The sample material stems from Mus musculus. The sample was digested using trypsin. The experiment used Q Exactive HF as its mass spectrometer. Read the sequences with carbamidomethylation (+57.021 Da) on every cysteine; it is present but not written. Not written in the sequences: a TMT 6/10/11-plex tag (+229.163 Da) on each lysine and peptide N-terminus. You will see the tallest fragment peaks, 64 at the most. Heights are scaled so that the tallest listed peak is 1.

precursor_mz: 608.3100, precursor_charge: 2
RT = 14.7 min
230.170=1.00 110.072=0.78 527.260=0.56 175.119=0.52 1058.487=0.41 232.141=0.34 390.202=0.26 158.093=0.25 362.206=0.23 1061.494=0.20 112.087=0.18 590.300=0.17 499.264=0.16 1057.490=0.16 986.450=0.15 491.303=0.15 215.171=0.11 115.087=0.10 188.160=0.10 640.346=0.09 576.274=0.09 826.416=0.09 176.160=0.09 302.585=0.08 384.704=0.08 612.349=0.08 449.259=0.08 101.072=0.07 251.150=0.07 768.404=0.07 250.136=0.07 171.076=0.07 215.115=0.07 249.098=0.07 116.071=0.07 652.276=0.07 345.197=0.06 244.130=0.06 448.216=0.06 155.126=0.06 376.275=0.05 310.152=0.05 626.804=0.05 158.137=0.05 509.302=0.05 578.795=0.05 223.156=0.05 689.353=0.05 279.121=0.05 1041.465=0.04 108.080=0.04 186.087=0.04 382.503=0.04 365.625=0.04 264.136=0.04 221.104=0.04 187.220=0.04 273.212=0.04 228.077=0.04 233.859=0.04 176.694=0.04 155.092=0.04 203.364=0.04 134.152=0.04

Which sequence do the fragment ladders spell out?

In neutral form, the 2+ precursor at m/z 608.3100 has a mass of 1214.605 Da.

From the C-terminus, the y series, with water plus one proton (19.018) as its origin:
y1 175.119: +156.101 = R
y2 232.141: +57.022 = G
y4 448.216: +216.075 = a gap consistent with D + T, or E + S
y5 576.274: +128.058 = Q
y6 689.353: +113.079 = L/I
y7 826.416: +137.063 = H
From: last y ion; to: whole peptide (MH+); difference: 389.20 = C(+57.02) with the terminal +229.16

b series (read from the N-terminus; start 1.007, a proton):
b1 390.202: +389.195 = C(+57.02) with the terminal +229.16
b2 527.260: +137.058 = H
b3 640.346: +113.086 = L/I
b4 768.404: +128.058 = Q

From these steps alone: CHLQ<216.075>GR. L stands for leucine or isoleucine, which have the same mass.

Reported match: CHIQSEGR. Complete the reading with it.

Gap 216.075 -> SE (216.075)
Calculated mass 1214.603 Da; observed 1214.605 Da.

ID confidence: very high
Fragment ions: 101.07 -> immonium Q, 110.07 -> immonium H, 112.09 -> immonium R-NH3, 158.09 -> y1-NH3, 175.12 -> y1, 215.12 -> y2-NH3, 223.16 -> internal HI-CO, 230.17 -> whole tag, 232.14 -> y2, 251.15 -> internal HI, 362.21 -> a1, 384.70 -> b4++, 390.20 -> b1, 448.22 -> y4, 499.26 -> a2, 527.26 -> b2, 576.27 -> y5, 612.35 -> a3, 640.35 -> b3, 689.35 -> y6, 768.40 -> b4, 826.42 -> y7